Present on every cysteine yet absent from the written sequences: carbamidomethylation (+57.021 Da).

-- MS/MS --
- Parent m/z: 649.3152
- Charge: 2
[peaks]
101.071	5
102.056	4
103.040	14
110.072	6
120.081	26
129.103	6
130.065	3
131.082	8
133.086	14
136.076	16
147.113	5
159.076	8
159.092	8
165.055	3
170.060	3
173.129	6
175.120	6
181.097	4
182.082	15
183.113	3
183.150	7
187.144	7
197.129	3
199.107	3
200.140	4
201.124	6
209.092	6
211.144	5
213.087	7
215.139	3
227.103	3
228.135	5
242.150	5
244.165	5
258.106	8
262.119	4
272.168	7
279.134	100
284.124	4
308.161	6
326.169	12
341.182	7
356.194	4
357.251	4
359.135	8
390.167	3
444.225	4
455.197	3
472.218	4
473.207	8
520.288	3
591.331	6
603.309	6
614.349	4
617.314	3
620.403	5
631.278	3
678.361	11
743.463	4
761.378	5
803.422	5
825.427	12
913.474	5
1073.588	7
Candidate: [Gln->pyro-Glu]-QTLM[Oxidation]FSATFPR 99%
PTMs: cyclisation to pyroglutamate on the N-terminus and oxidation on M4; Calculated mass: 1296.6173 Da; Matched intensity: 23%; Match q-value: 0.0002; From protein: ATP-dependent RNA helicase DED1 (SMACR_04056, A0A8S8ZYC0); Species: Sordaria macrospora; Measured neutral mass: 1296.616 Da
Fragment ions: 101.071 = imm Q, 120.081 = imm F, 175.120 = y1, 213.087 = b2, 272.168 = y2, 308.161 = b3-H2O, 326.169 = b3, 455.197 = b4-H2O, 473.207 = b4, 520.288 = y4, 591.331 = y5, 617.314 = p-CH4SO++, 678.361 = y6, 825.427 = y7

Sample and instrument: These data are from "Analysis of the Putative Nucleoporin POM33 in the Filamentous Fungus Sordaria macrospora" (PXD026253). In terms of species, the sample is from Sordaria macrospora. Sample details: material: mycelium; medium: biomalt maize medium (BMM), liquid; time: 3 days growth; extract: anti-TagRFP-T pulldown, in-gel tryptic digest. The digestion used trypsin. MS/MS acquired on Q Exactive HF. Fragment m/z values are singly charged equivalents where a charge could be assigned, and as recorded otherwise.